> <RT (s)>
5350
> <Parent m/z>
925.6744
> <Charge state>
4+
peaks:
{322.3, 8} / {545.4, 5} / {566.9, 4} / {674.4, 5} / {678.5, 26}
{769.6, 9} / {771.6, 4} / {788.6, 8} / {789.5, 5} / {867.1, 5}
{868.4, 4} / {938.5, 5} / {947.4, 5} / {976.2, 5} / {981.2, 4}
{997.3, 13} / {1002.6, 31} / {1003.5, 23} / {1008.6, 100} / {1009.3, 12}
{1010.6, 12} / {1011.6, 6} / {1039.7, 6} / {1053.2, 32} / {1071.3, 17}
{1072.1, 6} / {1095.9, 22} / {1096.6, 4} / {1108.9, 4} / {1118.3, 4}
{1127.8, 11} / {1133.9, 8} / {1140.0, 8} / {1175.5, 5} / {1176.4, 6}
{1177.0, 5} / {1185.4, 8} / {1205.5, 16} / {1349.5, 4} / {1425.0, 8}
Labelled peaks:
| m/z | ion |
|---|---|
| 545.4 | y4 |
| 674.4 | y5 |
| 788.6 | y6 |
| 769.6 | y12++ |
| 997.3 | y16++ |
| 1071.3 | y17++ |
| 1127.8 | y18++ |
| 1185.4 | y19++ |
| 1008.6 | y25+++ |
| 678.5 | b6 |
| 1140.0 | b20++ |
| 1205.5 | b21++ |
| 1349.5 | b23++ |
| 1095.9 | y27+++ or b28+++ |
| 789.5 | y6 isotope |
Assignment: ADKTYVPPPFSQDLFTFHADMC(cam)QSQNEELQR, probability 99%
Monoisotopic mass: 3698.6770 Da
Precursor mass error: -2.3 ppm
Measured neutral mass: 3698.668 Da
Residues whose order the peaks leave open: A1-V6, P7-Q12, T16-A19, C22-Q23, S24-Q25, E28-R31

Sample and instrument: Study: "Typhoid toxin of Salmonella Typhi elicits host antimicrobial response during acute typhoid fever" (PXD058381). Species: Homo sapiens. Sample conditions: material: blood plasma, immunodepleted of 14 abundant proteins. The peptides come from proteins digested with trypsin. Acquired on LTQ Orbitrap Elite with CID. MS2 resolution: low (0.5 m/z tolerance).